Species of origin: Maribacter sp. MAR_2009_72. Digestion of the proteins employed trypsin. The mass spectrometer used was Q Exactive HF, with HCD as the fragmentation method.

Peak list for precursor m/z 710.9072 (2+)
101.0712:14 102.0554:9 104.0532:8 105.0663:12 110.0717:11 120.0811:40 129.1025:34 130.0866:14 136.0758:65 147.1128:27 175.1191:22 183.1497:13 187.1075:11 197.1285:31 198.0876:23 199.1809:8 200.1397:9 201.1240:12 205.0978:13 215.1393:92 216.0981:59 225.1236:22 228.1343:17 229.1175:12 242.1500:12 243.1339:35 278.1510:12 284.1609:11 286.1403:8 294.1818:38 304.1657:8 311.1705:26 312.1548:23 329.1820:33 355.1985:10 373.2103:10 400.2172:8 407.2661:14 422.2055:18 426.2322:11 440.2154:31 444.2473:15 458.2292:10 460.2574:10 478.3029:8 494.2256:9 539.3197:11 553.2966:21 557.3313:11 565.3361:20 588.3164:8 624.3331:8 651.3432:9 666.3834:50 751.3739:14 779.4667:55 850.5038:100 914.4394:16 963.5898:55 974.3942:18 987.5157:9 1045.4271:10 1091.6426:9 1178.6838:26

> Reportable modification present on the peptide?
None.

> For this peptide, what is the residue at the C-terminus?
Lysine, written K.

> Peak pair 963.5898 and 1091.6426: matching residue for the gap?
gap=128.0528; residue=glutamine (Q); residue mass=128.0586

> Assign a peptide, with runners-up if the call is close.
  ELSQLALTSAIFK (prob. 99%)

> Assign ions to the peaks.
ion	m/z
immonium Q	101.0712
a1	102.0554
immonium F	120.0811
y1-H2O	129.1025
y1-NH3	130.0866
y1	147.1128
int(SQ-H2O)	198.0876
int(LS)	201.1240
a2	215.1393
int(SQ)	216.0981
b2-H2O	225.1236
int(QL)	242.1500
b2	243.1339
y2	294.1818
int(LSQ-H2O)	311.1705
b3-H2O	312.1548
int(LSQ)	329.1820
int(ALTS)	373.2103
int(SQLA)	400.2172
y3	407.2661
b4-H2O	440.2154
b4	458.2292
y4	478.3029
b5-H2O	553.2966
y5	565.3361
b6-H2O	624.3331
y6	666.3834
y7	779.4667
y8	850.5038
y9	963.5898
y10	1091.6426
y11	1178.6838

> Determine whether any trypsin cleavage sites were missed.
None.

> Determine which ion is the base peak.
m/z 850.5038 = y8; the last 8 residues (ALTSAIFK), charge 1+.

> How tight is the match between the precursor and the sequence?
Theoretical m/z = 710.9059, thus error = +1.8 ppm.

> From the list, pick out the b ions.
b2 and b4.